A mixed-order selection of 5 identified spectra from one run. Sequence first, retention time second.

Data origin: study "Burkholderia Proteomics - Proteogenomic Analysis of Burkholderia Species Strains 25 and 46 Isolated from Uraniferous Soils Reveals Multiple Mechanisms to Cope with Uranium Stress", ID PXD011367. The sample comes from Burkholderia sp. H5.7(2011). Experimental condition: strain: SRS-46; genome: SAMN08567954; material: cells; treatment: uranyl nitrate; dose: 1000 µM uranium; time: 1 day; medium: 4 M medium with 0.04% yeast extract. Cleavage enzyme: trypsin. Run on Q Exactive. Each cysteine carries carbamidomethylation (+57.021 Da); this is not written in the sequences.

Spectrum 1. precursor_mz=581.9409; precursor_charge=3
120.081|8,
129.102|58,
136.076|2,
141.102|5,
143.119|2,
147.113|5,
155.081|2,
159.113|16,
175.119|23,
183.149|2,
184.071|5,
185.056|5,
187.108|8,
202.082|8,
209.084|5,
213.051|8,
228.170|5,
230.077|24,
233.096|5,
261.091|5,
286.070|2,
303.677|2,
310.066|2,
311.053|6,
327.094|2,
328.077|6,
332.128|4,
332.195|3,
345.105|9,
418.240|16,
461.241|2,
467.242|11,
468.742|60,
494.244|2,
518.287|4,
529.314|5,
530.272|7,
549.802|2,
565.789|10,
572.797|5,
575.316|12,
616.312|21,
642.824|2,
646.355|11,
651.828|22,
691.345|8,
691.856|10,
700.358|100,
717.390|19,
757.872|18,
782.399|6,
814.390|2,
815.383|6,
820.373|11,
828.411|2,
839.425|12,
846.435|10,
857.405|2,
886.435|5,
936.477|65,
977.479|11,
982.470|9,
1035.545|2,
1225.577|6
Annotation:
* 700.36 = y12^2
* 230.08 = b2
* 175.12 = y1
* 651.83 = y11^2
* 616.31 = y10^2
* 757.87 = y13^2
* 418.24 = y3
* 467.24 = y12^3
* 565.79 = y9^2
* 345.11 = b3
* 202.08 = a2
* 691.35 = y12-H2O^2
* 213.05 = b2-NH3
* 530.27 = y8^2
* 815.38 = y14^2
* 328.08 = b3-NH3
* 642.82 = y11-H2O^2
* 327.09 = b3-H2O
Matches: {"NDDPATASRPWDKDR": "near certain"}
RT (min): 25.8

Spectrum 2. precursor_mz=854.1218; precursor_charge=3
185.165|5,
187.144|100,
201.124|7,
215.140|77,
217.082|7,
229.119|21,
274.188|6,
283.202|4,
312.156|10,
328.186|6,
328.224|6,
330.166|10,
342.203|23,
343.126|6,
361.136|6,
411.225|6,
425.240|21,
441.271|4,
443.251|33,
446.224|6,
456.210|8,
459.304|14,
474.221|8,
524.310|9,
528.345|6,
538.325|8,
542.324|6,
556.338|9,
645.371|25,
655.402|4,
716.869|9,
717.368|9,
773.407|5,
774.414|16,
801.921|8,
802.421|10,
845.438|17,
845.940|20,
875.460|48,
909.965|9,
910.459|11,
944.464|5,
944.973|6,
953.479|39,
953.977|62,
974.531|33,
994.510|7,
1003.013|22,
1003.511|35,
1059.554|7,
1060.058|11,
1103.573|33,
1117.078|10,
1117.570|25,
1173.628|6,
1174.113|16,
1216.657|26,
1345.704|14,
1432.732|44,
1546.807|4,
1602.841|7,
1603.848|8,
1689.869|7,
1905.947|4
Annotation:
* 187.14 = a2
* 215.14 = b2
* 953.98 = y18^2 M+1
* 875.46 = y8
* 1432.73 = y13
* 953.48 = y18^2
* 1003.51 = y19^2 M+1
* 1103.57 = y10
* 974.53 = y9
* 443.25 = b4
* 1216.66 = y11
* 1117.57 = y21^2 M+1
* 645.37 = y6
* 342.20 = internal LID
* 1003.01 = y19^2
* 229.12 = internal ID
* 425.24 = b4-H2O
* 845.94 = y16^2 M+1
* 845.44 = y16^2
* 774.41 = y7
* 459.30 = y4
* 1345.70 = y12
* 910.46 = y17^2 M+1
* 1060.06 = y20^2 M+1
* 802.42 = y15^2 M+1
* 312.16 = internal ISE-H2O
* 1117.08 = y21^2
* 330.17 = internal ISE
* 556.34 = b5
* 717.37 = y13^2 M+1
* 716.87 = y13^2
* 909.97 = y17^2
* 538.33 = b5-H2O
* 801.92 = y15^2
* 1603.85 = y15 M+1
* 1689.87 = y16
* 217.08 = internal SE
* 201.12 = internal IS
* 1059.55 = y20^2
* 1602.84 = y15
* 328.22 = b3
* 944.97 = y18-H2O^2 M+1
* 528.35 = a5
* 328.19 = internal DLV
* 361.14 = internal SESG
* 274.19 = y2
* 944.46 = y18-H2O^2
* 773.41 = y14^2
* 655.40 = b6
* 1905.95 = y18
* 441.27 = internal IDLV
Matches: {"TLIDLVSESGISELEVTEGEGKVR": "near certain"}
RT (min): 51.9

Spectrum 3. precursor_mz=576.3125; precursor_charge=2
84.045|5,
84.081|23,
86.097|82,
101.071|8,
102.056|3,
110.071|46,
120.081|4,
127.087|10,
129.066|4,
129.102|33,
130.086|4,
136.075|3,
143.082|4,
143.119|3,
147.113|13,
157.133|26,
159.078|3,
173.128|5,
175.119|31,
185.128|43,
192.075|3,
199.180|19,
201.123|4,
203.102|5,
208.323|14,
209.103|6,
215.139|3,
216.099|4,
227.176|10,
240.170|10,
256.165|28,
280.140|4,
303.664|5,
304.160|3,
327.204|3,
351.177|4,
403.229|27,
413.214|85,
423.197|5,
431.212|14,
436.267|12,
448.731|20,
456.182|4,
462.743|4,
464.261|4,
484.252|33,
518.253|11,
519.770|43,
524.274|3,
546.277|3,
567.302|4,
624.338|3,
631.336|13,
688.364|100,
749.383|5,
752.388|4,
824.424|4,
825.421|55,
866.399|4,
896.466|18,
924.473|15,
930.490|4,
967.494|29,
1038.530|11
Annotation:
* 688.36 = y6
* 413.21 = y7^2
* 86.10 = imm(L/I)
* 825.42 = y7
* 110.07 = imm(H)
* 185.13 = b2
* 519.77 = y10^2
* 484.25 = y9^2
* 175.12 = y1
* 967.49 = y9
* 256.17 = b3
* 403.23 = y3
* 157.13 = a2
* 448.73 = y8^2
* 896.47 = y8
* 631.34 = y5
* 436.27 = a5
* 1038.53 = y10
* 518.25 = y4
* 209.10 = internal AH
* 423.20 = internal HGLD
* 84.05 = imm(E-H2O)
* 143.08 = internal AA
* 351.18 = internal AAAH
* 567.30 = prec-H2O^2
* 464.26 = b5
* 280.14 = internal AAH
* 102.06 = imm(E)
* 327.20 = b4
* 304.16 = y2
Matches: {"IAAAHGLDVER": "near certain"}
RT (min): 25.8

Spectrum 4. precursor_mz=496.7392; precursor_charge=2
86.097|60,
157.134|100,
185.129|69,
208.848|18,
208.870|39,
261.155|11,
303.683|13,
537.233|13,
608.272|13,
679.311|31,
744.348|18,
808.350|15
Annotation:
* 157.13 = a2
* 185.13 = b2
* 86.10 = imm(L/I)
* 679.31 = y7
* 744.35 = y8-CH4SO
* 808.35 = y8
* 608.27 = y6
* 537.23 = y5
* 261.16 = y3
Matches: {"ALEAAM[Oxidation]EGGK": "near certain"}
RT (min): 20.0

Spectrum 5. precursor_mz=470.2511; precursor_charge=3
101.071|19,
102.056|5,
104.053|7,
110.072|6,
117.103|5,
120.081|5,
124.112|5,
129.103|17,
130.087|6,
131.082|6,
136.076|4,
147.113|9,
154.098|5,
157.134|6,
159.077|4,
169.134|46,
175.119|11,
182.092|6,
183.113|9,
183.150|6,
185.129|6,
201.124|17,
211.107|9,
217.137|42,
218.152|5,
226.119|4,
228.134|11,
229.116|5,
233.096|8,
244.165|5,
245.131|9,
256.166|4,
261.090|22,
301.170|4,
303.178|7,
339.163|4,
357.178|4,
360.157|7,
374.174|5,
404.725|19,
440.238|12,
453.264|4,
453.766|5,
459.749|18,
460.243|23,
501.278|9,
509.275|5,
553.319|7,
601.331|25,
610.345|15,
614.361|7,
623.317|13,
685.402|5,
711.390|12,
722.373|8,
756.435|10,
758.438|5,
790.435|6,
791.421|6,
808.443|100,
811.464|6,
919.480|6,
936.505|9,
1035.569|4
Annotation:
* 808.44 = y7
* 217.14 = a2
* 460.24 = y8-NH3^2
* 261.09 = internal ME
* 101.07 = imm(Q)
* 404.73 = y7^2
* 459.75 = y8-H2O^2
* 201.12 = internal EV-CO
* 610.35 = y5
* 711.39 = y6
* 440.24 = y3
* 175.12 = y1
* 228.13 = internal VQ
* 245.13 = b2
* 211.11 = internal EV-H2O
* 936.51 = y8
* 233.10 = internal ME-CO
* 360.16 = internal MEV
* 104.05 = imm(M)
* 303.18 = y2
* 553.32 = y4
* 131.08 = internal TG-CO
* 791.42 = y7-NH3
* 110.07 = imm(H)
* 790.44 = y7-H2O
* 919.48 = y8-NH3
* 374.17 = b3
* 102.06 = imm(E)
* 229.12 = internal EV
* 1035.57 = y9
* 357.18 = internal EVQ
* 226.12 = internal QP
* 159.08 = internal TG
Matches: {"IMEVQPTGLHQR": "near certain"}
RT (min): 27.8